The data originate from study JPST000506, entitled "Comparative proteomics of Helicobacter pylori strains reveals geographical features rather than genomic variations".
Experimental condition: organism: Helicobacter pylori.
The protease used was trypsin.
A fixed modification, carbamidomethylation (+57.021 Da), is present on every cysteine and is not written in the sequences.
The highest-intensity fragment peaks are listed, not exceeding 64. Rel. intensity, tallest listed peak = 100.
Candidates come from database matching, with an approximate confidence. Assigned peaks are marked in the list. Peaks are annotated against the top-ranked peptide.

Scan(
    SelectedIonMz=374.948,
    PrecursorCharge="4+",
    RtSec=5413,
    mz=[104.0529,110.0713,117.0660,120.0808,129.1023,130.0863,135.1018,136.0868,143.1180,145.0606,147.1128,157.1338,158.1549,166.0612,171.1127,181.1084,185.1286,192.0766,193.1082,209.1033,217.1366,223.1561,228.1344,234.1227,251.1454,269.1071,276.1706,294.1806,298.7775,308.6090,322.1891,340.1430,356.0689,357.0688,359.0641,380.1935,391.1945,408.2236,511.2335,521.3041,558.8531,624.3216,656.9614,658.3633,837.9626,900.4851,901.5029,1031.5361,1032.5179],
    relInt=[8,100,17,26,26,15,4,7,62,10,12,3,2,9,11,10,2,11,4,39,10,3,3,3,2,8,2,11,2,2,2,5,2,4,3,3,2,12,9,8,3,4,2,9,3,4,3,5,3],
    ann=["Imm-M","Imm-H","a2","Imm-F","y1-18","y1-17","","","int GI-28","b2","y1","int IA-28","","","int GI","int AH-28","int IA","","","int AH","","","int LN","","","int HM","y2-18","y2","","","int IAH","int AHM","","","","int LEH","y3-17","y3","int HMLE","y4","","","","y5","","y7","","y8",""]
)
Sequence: SGIAHMLEHLNFK, probability 99%
Elemental formula: C67H105N19O18S | Calculated monoisotopic mass: 1495.7606 Da | Backbone bonds with an ion: 8 of 12 | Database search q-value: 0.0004 | Source protein: Zinc protease PqqE (pqqE, O25656) | Protein positions: 74-86 | Precursor neutral mass: 1495.763 Da | Order taken from the database: S1-G2, I3-H5, L7-E8